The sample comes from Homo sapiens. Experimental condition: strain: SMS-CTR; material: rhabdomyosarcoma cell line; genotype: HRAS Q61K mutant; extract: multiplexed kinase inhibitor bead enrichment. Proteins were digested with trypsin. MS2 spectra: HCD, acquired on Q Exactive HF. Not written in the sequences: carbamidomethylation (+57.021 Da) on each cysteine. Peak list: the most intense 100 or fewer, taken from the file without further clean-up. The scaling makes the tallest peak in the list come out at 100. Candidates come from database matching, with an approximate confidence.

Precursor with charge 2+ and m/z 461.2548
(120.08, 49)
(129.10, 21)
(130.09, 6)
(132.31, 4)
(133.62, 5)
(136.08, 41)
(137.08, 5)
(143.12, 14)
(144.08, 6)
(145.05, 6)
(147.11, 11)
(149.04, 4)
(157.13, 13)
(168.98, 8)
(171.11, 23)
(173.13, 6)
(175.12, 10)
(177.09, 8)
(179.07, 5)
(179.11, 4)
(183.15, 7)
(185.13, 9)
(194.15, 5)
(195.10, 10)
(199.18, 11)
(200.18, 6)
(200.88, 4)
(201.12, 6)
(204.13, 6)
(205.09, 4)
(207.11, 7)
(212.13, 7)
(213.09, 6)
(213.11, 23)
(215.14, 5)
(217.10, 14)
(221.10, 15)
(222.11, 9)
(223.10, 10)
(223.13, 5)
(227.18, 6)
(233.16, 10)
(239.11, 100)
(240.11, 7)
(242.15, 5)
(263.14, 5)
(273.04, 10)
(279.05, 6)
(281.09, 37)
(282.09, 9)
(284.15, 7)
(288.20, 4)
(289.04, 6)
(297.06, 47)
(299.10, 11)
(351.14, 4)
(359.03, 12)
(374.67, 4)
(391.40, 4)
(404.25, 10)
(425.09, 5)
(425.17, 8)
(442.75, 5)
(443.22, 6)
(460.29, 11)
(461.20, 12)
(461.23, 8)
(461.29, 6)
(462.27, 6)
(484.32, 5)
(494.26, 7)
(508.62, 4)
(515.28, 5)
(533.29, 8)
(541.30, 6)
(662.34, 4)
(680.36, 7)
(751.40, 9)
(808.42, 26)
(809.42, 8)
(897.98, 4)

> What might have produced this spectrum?
LGAFESLGK [confident]

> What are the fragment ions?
[(120.08, "imm(F)"), (808.42, "y8"), (171.11, "b2"), (129.10, "y1-H2O"), (143.12, "a2"), (147.11, "y1"), (404.25, "y4"), (751.40, "y7"), (809.42, "y8 M+1"), (533.29, "y5"), (680.36, "y6"), (204.13, "y2"), (130.09, "y1-NH3"), (242.15, "b3"), (515.28, "y5-H2O")]

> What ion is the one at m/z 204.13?
Ion y2 is the peak at m/z 204.13: the last 2 residues (GK), charge 1+.

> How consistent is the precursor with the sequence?
The calculated m/z is 461.2556, so the error is -1.8 ppm.

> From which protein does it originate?
Proteasome adapter and scaffold protein ECM29 (ECPAS, Q5VYK3), residues 1693 to 1701.